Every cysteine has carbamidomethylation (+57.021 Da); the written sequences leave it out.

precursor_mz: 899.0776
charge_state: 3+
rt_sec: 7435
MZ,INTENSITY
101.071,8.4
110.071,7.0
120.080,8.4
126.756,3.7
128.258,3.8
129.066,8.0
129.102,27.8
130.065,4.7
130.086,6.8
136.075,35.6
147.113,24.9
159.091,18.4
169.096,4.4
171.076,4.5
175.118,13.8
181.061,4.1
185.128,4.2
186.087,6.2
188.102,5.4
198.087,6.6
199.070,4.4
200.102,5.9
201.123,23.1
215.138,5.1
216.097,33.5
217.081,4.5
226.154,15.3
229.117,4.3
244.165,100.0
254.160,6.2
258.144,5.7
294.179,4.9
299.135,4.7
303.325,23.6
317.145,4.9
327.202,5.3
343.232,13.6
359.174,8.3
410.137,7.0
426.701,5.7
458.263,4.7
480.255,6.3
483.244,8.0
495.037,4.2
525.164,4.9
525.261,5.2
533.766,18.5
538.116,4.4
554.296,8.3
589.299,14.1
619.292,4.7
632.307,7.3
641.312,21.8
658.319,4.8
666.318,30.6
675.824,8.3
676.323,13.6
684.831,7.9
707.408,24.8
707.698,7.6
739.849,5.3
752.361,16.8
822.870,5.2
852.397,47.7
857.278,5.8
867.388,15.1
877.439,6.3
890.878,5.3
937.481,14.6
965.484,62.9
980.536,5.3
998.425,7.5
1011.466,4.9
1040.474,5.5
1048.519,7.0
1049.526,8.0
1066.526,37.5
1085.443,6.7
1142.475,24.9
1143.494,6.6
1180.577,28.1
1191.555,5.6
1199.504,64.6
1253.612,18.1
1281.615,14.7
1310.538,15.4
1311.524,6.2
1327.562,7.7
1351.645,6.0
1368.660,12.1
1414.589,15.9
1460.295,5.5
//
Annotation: 147.113 (y1) | 244.165 (y2) | 343.232 (y3) | 458.263 (y4) | 589.299 (y5) | 752.361 (y6) | 867.388 (y7) | 998.425 (y8) | 1142.475 (y10) | 1199.504 (y11) | 1327.562 (y12) | 1414.589 (y13) | 254.160 (b2) | 480.255 (b4) | 666.318 (b6) | 852.397 (b7) | 426.701 (b7++) | 965.484 (b8) | 483.244 (b8++) | 1066.526 (b9) | 533.766 (b9++) | 1180.577 (b10) | 1281.615 (b11) | 641.312 (b11++) | 1368.660 (b12) | 684.831 (b12++) | 129.102 (y1-H2O) | 130.086 (y1-NH3) | 226.154 (y2-H2O) | 1310.538 (y12-NH3) | 1048.519 (b9-H2O) | 525.261 (b9-NH3++) | 632.307 (b11-H2O++) | 675.824 (b12-H2O++) | 676.323 (b12-NH3++) | 739.849 (b13-H2O++) | 937.481 (a8) | 186.087 (internal-QG) | 188.102 (internal-TN-CO) | 198.087 (internal-TN-H2O) | 215.138 (internal-LT) | 216.097 (internal-TN) | 299.135 (internal-TNT-H2O) | 317.145 (internal-TNT) | 410.137 (internal-MDY) | 525.164 (internal-DYMD) | 101.071 (Imm-Q) | 136.075 (Imm-Y) | 159.091 (Imm-W) | 1049.526 (b9-H2O M+1)
Candidate sequences:
1. RPPEGEWLTNTSQGGSMDYMDVPK [confident]
Modifications: none
Elemental formula: C115H175N31O40S2
Theoretical neutral mass: 2694.2054 Da
Precursor error: +2.1 ppm
Matched intensity: 74%
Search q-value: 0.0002
Residues the ladder does not order: R1-P2, P3-E4, G5-E6, G15-S16

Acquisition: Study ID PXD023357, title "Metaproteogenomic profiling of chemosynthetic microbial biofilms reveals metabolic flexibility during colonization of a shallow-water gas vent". Protease used: trypsin.